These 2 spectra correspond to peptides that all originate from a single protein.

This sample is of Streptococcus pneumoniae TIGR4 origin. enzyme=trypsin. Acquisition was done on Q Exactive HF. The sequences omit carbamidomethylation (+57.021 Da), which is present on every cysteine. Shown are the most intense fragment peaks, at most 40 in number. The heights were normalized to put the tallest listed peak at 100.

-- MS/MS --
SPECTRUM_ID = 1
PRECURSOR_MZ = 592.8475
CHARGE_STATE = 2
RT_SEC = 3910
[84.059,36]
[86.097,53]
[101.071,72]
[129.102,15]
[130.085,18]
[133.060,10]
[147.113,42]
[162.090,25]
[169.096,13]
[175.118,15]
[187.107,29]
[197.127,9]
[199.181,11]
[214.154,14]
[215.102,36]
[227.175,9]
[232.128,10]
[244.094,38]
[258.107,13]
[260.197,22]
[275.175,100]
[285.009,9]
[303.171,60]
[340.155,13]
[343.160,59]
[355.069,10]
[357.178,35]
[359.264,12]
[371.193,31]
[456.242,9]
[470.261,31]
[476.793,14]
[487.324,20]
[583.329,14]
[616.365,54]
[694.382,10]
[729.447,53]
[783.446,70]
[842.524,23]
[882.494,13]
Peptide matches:
1. VDQLIEQVIK 0.99
Marked peaks:
immonium L/I	86.097
immonium Q	101.071
y1-H2O	129.102
y1-NH3	130.085
y1	147.113
a2	187.107
b2	215.102
y2	260.197
b3	343.160
int(DQL)	357.178
y3	359.264
int(IEQ)	371.193
b4	456.242
int(DQLI)	470.261
y8-H2O²⁺	476.793
y4	487.324
y5	616.365
y6	729.447
y7	842.524

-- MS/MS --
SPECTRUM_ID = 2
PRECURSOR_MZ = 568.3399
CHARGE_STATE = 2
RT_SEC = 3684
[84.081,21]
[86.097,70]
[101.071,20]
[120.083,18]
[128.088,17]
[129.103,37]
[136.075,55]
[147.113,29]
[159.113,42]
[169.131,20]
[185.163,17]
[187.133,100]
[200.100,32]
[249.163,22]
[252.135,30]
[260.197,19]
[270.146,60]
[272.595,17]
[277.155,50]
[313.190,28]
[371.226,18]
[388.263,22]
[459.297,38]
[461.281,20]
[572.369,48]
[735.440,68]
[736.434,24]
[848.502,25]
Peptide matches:
1. VSTLYIAQIK 0.99
Marked peaks:
immonium K-NH3	84.081
immonium L/I	86.097
immonium Q	101.071
y1-H2O	129.103
immonium Y	136.075
y1	147.113
a2	159.113
int(LY-CO)	249.163
y2	260.197
b3-H2O	270.146
int(LY)	277.155
int(IAQ)	313.190
y3-NH3	371.226
y3	388.263
y4	459.297
y5	572.369
y6	735.440

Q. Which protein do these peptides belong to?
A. Uncharacterized RNA methyltransferase SP_1029 (SP_1029, Q97R12).

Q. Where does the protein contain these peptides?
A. VDQLIEQVIK (222-231), VSTLYIAQIK (492-501).

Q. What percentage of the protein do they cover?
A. In residues: 20 of 543, or 4%.